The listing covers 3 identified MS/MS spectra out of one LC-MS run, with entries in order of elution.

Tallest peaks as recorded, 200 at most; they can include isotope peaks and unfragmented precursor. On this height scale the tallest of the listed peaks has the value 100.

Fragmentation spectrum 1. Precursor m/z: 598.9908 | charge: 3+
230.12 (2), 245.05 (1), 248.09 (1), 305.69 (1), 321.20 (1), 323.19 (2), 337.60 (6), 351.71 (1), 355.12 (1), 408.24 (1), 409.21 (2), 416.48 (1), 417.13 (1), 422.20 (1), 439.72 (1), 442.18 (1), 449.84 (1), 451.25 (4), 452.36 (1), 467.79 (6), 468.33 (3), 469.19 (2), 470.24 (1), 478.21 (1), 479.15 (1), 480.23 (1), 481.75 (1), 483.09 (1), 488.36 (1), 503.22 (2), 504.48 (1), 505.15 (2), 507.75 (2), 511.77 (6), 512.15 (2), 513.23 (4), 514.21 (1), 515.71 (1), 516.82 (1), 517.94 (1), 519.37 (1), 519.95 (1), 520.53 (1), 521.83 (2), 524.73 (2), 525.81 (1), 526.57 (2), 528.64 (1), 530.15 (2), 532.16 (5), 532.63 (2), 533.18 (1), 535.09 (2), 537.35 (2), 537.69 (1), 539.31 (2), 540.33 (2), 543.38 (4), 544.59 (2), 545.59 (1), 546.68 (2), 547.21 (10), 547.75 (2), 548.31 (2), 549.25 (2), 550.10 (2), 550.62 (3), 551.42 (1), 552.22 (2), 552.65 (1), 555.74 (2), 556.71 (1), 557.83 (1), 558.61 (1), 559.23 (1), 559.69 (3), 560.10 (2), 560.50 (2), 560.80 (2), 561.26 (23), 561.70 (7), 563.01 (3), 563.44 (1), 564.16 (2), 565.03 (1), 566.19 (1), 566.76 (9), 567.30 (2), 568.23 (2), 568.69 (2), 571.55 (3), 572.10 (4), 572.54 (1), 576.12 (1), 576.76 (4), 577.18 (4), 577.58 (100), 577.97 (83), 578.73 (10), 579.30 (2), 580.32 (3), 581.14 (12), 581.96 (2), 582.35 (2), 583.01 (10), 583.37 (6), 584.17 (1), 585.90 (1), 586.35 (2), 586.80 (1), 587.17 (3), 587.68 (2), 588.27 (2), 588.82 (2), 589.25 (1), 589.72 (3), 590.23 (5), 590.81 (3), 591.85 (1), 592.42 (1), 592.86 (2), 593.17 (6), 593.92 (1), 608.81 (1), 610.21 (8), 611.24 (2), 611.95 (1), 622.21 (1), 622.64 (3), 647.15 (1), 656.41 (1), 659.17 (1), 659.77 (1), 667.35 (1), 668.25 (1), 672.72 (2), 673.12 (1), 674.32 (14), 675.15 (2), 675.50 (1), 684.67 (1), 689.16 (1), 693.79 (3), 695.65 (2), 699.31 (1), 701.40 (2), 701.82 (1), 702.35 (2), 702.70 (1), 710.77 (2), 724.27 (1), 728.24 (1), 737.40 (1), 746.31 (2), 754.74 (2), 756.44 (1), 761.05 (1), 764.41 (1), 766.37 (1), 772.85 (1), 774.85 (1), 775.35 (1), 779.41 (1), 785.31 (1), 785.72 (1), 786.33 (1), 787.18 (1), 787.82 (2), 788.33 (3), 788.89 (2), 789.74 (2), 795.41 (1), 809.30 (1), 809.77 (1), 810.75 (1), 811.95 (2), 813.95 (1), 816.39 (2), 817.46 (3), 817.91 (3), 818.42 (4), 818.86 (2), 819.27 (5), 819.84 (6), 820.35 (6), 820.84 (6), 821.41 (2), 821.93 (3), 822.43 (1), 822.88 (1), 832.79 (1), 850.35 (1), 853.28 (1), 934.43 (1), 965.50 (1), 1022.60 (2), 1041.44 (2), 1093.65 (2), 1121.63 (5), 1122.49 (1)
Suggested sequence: (tmtpro)-RGGVSGFGVPPASM(ox)R
Confidence: strong
Intensity explained: 26%; Protein match: Derlin-1 (DERL1, Q9BUN8); Protein's organism: Homo sapiens; Observed mass: 1793.951 Da; Order taken from the database: R1-G6, F7-G8, P11-A12, S13-R15
Fragment assignments:
  409.21 y3
  547.21 a3
  561.26 y11^2+ or b9^2+
  577.58 y5
  610.21 b10^2+
  674.32 y6
  675.15 y6 isotope
  818.42 b6
  1022.60 b8

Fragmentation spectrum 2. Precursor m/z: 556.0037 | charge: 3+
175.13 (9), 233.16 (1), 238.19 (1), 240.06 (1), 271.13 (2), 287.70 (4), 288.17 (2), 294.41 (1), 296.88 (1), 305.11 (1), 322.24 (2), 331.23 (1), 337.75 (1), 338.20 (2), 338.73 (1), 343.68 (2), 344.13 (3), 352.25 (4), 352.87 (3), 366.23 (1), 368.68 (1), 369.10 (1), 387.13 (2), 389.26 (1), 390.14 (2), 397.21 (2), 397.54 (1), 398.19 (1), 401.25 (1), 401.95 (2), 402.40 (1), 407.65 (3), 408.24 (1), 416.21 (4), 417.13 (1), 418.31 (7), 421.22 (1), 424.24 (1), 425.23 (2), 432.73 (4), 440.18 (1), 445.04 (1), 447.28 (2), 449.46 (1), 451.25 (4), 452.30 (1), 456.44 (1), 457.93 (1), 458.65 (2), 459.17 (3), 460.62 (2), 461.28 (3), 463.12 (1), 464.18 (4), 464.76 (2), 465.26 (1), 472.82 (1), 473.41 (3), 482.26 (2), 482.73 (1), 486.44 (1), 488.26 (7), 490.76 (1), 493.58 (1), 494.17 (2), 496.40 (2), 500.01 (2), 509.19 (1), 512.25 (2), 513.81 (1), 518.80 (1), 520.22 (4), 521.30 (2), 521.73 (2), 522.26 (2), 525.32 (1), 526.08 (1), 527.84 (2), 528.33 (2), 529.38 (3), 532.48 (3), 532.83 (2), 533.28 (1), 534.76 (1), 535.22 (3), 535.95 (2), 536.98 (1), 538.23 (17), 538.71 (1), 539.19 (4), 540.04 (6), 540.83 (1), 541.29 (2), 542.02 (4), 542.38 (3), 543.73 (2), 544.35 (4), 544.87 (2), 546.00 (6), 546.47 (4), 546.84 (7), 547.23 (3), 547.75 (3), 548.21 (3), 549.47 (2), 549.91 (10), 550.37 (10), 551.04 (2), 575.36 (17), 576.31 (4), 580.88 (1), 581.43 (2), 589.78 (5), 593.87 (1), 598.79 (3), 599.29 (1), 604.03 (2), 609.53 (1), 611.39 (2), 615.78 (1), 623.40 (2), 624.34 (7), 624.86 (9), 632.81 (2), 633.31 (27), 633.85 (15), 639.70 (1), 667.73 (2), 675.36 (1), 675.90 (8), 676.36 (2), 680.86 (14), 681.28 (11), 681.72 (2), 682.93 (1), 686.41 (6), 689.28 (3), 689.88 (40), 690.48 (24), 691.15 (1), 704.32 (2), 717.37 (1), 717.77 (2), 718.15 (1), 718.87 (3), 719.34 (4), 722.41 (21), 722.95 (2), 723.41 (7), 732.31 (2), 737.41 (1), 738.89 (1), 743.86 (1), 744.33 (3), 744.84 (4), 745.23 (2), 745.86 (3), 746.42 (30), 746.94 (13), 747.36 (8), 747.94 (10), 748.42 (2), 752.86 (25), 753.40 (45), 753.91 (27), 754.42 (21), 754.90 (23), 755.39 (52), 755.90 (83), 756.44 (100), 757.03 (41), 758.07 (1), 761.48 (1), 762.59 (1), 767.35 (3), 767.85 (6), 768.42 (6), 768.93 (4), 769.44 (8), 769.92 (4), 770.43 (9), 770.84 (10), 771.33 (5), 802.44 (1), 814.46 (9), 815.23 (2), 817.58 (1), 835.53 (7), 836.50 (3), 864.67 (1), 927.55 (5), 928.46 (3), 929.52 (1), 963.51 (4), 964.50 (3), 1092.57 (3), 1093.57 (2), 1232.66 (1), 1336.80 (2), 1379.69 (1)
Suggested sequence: (tmtpro)-IREQLFSSLLR
Confidence: very strong
Intensity explained: 18%; Protein match: Antigen peptide transporter 2 (TAP2, Q03519); Protein's organism: Homo sapiens; Observed mass: 1664.989 Da; Order taken from the database: I1-R2
Fragment assignments:
  175.13 y1
  482.26 y8^2+
  488.26 y4
  550.37 precursor-H2O^3+
  575.36 y5
  576.31 y5 isotope
  633.31 b8^2+
  680.86 b9-H2O^2+
  689.88 b9^2+
  722.41 y6
  746.42 b10^2+
  814.46 b4-NH3
  835.53 y7
  836.50 y7 isotope
  963.51 y8
  964.50 y8 isotope
  1092.57 y9
  1093.57 y9 isotope

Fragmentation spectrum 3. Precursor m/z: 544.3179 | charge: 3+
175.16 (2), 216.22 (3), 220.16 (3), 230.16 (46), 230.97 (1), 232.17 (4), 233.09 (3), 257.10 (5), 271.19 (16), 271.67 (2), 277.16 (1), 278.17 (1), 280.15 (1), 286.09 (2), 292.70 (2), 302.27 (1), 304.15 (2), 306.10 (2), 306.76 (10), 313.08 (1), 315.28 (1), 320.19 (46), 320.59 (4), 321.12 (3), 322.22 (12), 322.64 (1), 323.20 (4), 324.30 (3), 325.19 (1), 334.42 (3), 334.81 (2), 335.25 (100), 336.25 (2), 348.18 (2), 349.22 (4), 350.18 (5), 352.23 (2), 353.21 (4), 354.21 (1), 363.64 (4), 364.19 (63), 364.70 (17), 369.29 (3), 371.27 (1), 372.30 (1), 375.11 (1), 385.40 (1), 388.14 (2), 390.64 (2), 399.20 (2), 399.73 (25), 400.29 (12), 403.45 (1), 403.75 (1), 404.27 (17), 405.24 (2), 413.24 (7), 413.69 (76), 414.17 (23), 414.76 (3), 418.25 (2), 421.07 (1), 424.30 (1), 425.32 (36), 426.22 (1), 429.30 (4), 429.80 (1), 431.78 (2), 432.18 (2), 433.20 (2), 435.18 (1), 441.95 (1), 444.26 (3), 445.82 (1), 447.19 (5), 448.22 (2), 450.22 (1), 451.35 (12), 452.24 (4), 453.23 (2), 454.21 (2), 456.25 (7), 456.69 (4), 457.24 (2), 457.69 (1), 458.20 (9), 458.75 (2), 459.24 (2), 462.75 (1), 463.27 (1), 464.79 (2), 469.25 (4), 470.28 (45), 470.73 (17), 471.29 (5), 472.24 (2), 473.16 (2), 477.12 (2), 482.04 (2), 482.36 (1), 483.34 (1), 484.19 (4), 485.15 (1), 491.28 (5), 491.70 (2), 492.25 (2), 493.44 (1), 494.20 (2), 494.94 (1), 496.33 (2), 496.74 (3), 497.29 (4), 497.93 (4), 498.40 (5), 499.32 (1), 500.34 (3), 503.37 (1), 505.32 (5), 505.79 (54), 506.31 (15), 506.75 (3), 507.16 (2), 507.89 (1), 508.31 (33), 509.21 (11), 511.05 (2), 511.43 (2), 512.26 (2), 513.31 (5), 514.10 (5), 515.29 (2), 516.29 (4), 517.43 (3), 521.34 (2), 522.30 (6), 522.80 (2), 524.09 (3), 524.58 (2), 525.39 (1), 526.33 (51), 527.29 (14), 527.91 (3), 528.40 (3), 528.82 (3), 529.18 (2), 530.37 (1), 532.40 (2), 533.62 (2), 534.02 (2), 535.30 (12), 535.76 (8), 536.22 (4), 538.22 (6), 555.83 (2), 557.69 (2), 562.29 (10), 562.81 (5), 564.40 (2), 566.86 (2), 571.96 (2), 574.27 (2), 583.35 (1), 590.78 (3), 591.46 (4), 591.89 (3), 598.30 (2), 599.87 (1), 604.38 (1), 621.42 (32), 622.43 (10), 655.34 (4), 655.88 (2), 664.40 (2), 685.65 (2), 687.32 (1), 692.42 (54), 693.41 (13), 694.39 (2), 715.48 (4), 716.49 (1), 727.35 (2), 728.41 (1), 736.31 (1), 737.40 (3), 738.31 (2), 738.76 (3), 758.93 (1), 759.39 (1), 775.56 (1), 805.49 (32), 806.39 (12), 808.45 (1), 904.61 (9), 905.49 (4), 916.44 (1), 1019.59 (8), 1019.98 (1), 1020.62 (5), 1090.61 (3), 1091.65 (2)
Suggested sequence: (tmtpro)-VHADVLALWFR
Confidence: very strong
Intensity explained: 39%; Protein match: AP-4 complex subunit epsilon-1 (AP4E1, Q9UPM8); Protein's organism: Homo sapiens; Observed mass: 1629.932 Da; Order taken from the database: F10-R11
Fragment assignments:
  271.19 b2^2+
  306.76 b3^2+
  322.22 y2
  364.19 b4^2+
  404.27 b1
  405.24 b1 isotope
  413.69 b5^2+
  470.28 b6^2+
  491.28 y3-NH3
  505.79 b7^2+
  508.31 y3
  509.21 y3 isotope
  562.29 b8^2+
  621.42 y4
  622.43 y4 isotope
  692.42 y5
  693.41 y5 isotope
  727.35 b4
  805.49 y6
  806.39 y6 isotope
  904.61 y7
  905.49 y7 isotope
  1019.59 y8
  1090.61 y9
  1091.65 y9 isotope

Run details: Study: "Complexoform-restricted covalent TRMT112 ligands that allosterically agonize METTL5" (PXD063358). Source species: Homo sapiens. Chemical proteomic (activity-based protein profiling) study of bicyclopyrrolidine acrylamide stereoprobes to find proteins they engage stereoselectively in human cancer cells, leading to a TRMT112 ligand that acts only in the METTL5 complex. These runs are fractions of one TMT multiplex from protein-directed ABPP in Ramos cells pretreated with non-alkyne competitors or DMSO and then with stereomatched alkyne probes. The digest was prepared with trypsin. The experiment used CID for fragmentation. Expect fragment mass errors of up to 0.5 m/z.